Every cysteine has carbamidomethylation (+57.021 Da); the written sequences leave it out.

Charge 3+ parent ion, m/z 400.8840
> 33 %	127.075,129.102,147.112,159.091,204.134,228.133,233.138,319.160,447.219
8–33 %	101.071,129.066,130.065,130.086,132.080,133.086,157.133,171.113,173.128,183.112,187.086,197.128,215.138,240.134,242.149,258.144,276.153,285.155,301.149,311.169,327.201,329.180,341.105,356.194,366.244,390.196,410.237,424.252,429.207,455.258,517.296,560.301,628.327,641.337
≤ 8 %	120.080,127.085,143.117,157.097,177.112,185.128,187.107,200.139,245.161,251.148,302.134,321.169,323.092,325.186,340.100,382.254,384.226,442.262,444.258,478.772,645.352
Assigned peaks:
| m/z | ion |
|---|---|
| 101.07 | a2 |
| 129.07 | b2 |
| 129.10 | y1-H2O |
| 130.09 | y1-NH3 |
| 143.12 | internal LG-CO |
| 147.11 | y1 |
| 157.10 | internal GV |
| 159.09 | immonium W |
| 171.11 | internal LG |
| 187.09 | y4-NH3++ |
| 187.11 | y2-NH3 |
| 200.14 | a3 |
| 204.13 | y2 |
| 228.13 | b3 |
| 242.15 | internal LGA |
| 285.16 | internal GVQ |
| 301.15 | y3-H2O |
| 302.13 | y3-NH3 |
| 319.16 | y3 |
| 327.20 | internal VQV |
| 356.19 | b4 |
| 384.23 | internal GVQV |
| 390.20 | y4 |
| 447.22 | y5 |
| 455.26 | b5 |
| 560.30 | y6 |
| 641.34 | b6 |
Top hit: AGVQVWLGAN[+0.9840]GK, confident
Formula: C54H85N15O16; Mass error: +0.2 ppm; Backbone bonds with an ion: 10 of 11; From protein: IgGFc-binding protein (FCGBP, Q9Y6R7); Protein positions: 5344-5355; Species: Homo sapiens

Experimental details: Material from Homo sapiens was analysed. Sample details: material: colorectal tissue, microdissected cells (FFPE); clinical group: normal mucosa. Digest: trypsin. Fragmentation technique: HCD.